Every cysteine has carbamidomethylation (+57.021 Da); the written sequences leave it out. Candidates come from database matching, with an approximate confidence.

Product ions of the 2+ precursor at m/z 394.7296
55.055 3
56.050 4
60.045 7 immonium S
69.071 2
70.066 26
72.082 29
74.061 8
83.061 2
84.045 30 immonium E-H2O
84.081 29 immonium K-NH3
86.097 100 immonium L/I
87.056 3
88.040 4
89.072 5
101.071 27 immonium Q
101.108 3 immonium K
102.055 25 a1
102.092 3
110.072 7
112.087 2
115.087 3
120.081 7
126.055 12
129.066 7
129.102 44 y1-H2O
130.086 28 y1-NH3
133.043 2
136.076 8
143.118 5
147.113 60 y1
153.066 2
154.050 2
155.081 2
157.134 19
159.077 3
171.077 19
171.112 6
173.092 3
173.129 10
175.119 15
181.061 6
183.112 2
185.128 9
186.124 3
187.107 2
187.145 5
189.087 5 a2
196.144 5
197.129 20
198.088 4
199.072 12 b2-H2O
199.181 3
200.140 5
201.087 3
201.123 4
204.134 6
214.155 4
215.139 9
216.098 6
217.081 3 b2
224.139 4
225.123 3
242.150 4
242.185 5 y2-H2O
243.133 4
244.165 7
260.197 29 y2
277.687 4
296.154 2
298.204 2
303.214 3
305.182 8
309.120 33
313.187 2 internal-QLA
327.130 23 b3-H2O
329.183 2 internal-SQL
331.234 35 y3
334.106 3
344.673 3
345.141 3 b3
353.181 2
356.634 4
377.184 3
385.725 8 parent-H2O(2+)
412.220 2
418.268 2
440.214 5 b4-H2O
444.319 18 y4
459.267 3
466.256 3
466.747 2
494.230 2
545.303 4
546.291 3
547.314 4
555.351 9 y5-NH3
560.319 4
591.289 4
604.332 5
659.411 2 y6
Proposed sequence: ESQLALK
Estimated probability: 0.99
Chemical formula: C34H61N9O12
Mass error: +0.9 ppm
Cleavages seen: 6 of 6
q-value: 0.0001
Source protein: Apolipoprotein Bb, tandem duplicate 1 isoform X1 (apobb.1, A0A8M2B7H0)
Protein's organism: Danio rerio
Residues whose order the peaks leave open: none

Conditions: Species of origin: Danio rerio. Conditions of this sample: material: whole brain homogenate. The proteins were cleaved with trypsin. MS instrument: Q Exactive.